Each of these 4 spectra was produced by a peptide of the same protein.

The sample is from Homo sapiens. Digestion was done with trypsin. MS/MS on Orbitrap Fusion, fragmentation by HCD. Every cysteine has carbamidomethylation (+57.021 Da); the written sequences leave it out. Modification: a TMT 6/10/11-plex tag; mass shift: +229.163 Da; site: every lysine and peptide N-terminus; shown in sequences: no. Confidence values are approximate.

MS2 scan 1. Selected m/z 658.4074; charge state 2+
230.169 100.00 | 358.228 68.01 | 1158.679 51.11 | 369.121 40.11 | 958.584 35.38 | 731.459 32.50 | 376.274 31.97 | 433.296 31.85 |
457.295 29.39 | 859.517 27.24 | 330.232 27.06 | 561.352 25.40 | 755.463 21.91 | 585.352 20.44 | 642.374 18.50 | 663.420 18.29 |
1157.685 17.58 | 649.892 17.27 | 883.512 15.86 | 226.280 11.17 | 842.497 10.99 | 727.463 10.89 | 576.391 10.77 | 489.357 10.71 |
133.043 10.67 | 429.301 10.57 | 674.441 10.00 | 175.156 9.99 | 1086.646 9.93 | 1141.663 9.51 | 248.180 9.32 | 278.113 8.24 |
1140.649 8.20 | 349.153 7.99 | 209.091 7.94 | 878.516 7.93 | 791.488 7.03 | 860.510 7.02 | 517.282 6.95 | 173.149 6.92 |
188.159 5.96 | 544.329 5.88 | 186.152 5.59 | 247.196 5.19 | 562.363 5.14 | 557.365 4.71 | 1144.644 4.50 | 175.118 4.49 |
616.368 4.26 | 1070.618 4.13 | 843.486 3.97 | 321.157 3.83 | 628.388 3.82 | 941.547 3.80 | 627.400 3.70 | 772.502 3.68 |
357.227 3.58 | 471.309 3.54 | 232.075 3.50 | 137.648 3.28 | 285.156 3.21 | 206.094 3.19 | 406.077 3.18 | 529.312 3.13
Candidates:
#1 QVQGLQGK [99%]
Fragment assignments: {"376.27": "y1", "433.30": "y2", "561.35": "y3", "674.44": "y4", "731.46": "y5", "859.52": "y6", "958.58": "y7", "358.23": "b1", "457.30": "b2", "585.35": "b3", "642.37": "b4", "755.46": "b5", "883.51": "b6", "544.33": "y3-NH3", "842.50": "y6-NH3", "330.23": "a1", "429.30": "a2", "557.37": "a3", "727.46": "a5", "649.89": "prec-NH3++", "285.16": "internal VQG", "230.17": "tag ion"}

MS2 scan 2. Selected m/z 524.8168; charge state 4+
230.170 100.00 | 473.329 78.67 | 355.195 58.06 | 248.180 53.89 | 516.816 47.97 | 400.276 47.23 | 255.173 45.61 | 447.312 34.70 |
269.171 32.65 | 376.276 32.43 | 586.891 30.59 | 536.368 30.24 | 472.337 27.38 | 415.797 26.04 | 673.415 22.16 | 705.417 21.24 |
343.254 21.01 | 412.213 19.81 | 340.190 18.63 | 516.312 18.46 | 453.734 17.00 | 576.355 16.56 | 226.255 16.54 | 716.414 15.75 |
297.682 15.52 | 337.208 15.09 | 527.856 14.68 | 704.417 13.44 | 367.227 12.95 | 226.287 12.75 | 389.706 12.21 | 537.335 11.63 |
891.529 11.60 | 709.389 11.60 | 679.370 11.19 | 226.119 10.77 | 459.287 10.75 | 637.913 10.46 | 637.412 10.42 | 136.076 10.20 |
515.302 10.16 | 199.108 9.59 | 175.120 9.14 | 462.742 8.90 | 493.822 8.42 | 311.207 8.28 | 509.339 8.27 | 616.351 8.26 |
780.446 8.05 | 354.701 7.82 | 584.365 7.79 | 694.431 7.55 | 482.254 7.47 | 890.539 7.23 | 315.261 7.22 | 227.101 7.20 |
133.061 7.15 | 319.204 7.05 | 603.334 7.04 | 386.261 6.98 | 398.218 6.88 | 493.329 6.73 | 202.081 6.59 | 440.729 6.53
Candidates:
#1 LGHGDNTTQLKPK [99%]
Fragment assignments: {"376.28": "y1", "473.33": "y2", "415.80": "y3++", "472.34": "y4++", "536.37": "y5++", "586.89": "y6++", "637.41": "y7++", "694.43": "y8++", "343.25": "b1", "400.28": "b2", "537.34": "b3", "269.17": "b3++", "297.68": "b4++", "709.39": "b5", "355.20": "b5++", "412.21": "b6++", "462.74": "b7++", "527.86": "y5-NH3++", "453.73": "b7-H2O++", "315.26": "a1", "509.34": "a3", "230.17": "tag ion", "637.91": "y7++ 13C"}

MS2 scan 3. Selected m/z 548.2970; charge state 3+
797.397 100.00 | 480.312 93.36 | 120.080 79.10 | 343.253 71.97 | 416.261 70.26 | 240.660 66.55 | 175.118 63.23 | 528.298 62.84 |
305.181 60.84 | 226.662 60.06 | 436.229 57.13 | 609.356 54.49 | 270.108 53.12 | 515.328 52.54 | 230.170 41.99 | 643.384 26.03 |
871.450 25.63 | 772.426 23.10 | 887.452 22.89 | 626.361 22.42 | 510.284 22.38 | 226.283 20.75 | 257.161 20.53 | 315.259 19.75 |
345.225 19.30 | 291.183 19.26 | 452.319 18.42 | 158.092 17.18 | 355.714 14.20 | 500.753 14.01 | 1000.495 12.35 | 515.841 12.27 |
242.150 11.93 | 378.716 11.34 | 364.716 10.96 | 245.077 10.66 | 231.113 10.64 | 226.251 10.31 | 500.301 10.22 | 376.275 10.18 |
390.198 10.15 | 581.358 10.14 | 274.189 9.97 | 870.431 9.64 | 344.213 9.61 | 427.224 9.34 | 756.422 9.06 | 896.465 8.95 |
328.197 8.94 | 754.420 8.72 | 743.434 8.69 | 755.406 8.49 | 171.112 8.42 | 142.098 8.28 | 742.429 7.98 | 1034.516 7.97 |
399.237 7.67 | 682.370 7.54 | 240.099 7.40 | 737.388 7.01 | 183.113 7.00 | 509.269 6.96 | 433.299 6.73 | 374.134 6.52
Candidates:
#1 LHEFDEQVAAVR [99%]
Fragment assignments: {"175.12": "y1", "274.19": "y2", "345.23": "y3", "416.26": "y4", "515.33": "y5", "643.38": "y6", "772.43": "y7", "887.45": "y8", "1034.52": "y9", "343.25": "b1", "480.31": "b2", "240.66": "b2++", "609.36": "b3", "305.18": "b3++", "756.42": "b4", "378.72": "b4++", "871.45": "b5", "436.23": "b5++", "1000.50": "b6", "500.75": "b6++", "158.09": "y1-NH3", "257.16": "y2-NH3", "328.20": "y3-NH3", "399.24": "y4-NH3", "626.36": "y6-NH3", "754.42": "y7-H2O", "755.41": "y7-NH3", "870.43": "y8-NH3", "427.22": "b5-H2O++", "315.26": "a1", "452.32": "a2", "581.36": "a3", "171.11": "internal VA", "242.15": "internal VAA", "245.08": "internal DE", "120.08": "immonium F", "230.17": "tag ion"}

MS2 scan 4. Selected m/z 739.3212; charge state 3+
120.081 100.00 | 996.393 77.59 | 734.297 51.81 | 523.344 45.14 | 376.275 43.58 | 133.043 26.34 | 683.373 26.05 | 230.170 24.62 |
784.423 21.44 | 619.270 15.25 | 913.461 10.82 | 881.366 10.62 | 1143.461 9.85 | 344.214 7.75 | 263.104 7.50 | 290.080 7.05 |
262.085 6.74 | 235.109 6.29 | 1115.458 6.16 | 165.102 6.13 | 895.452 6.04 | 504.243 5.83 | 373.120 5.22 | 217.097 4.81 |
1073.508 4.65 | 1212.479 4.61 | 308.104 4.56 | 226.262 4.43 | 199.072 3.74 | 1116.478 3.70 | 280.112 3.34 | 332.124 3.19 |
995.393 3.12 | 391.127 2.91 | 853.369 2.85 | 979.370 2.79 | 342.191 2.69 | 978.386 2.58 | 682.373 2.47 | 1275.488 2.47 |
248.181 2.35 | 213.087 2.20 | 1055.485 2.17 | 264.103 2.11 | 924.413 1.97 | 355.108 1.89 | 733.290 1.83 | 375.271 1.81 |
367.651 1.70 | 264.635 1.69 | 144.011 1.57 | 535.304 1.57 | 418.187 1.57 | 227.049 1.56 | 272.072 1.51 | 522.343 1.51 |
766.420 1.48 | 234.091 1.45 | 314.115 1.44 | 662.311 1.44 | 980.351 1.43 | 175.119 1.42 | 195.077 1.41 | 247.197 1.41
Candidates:
#1 NCDDFDFCETCFK [99%]
Fragment assignments: {"376.28": "y1", "523.34": "y2", "683.37": "y3", "342.19": "y3++", "784.42": "y4", "913.46": "y5", "344.21": "b1", "504.24": "b2", "619.27": "b3", "734.30": "b4", "881.37": "b5", "996.39": "b6", "1143.46": "b7", "895.45": "y5-H2O", "1055.49": "y6-H2O", "978.39": "b6-H2O", "979.37": "b6-NH3", "853.37": "a5", "234.09": "internal TC-CO", "235.11": "internal DF-CO", "262.09": "internal TC", "263.10": "internal DF", "272.07": "internal CE-H2O", "280.11": "internal FC-CO", "290.08": "internal CE", "308.10": "internal FC", "373.12": "internal CET-H2O", "391.13": "internal CET", "120.08": "immonium F", "133.04": "immonium C(cam)", "230.17": "tag ion"}

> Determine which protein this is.
E3 ubiquitin-protein ligase HERC2 (HERC2, O95714).